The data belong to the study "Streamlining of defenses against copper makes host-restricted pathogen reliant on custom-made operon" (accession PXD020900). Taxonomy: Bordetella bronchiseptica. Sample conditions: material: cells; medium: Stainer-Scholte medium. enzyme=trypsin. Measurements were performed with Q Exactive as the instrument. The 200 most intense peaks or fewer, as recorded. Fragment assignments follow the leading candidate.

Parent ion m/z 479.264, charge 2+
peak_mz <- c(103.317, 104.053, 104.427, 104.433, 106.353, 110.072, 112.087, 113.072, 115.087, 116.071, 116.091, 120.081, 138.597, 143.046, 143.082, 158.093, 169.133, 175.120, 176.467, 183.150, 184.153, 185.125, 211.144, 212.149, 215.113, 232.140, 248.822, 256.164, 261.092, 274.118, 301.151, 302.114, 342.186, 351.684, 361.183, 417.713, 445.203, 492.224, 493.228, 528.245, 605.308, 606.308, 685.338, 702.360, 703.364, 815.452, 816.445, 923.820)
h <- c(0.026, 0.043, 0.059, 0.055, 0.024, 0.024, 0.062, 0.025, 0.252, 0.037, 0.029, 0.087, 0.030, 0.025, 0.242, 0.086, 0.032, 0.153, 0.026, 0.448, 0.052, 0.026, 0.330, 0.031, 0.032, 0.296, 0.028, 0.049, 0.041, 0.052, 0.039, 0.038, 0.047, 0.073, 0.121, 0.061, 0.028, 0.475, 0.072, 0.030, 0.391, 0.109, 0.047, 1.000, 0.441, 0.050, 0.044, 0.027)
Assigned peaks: 104.053 immonium M; 112.087 immonium R-NH3; 115.087 a2+; 116.091 a2+ 13C; 143.082 b2+; 158.093 y1-NH3+; 175.120 y1+; 183.150 int. LP-CO; 184.153 int. LP-CO 13C; 211.144 int. LP; 212.149 int. LP 13C; 215.113 y2-NH3+; 232.140 y2+; 256.164 b3+; 261.092 int. ME; 342.186 int. PLM; 351.684 y6++; 361.183 y3+; 492.224 y4+; 493.228 y4+ 13C; 605.308 y5+; 606.308 y5+ 13C; 685.338 y6-NH3+; 702.360 y6+; 703.364 y6+ 13C; 815.452 y7+
Suggested sequence: AALPLMEGR (confidence 0.99)
Chemical formula: C41H72N12O12S; Backbone bonds with an ion: 7 of 8; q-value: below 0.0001; Organism: Bordetella bronchiseptica; Precursor neutral mass: 956.513 Da; Order taken from the database: none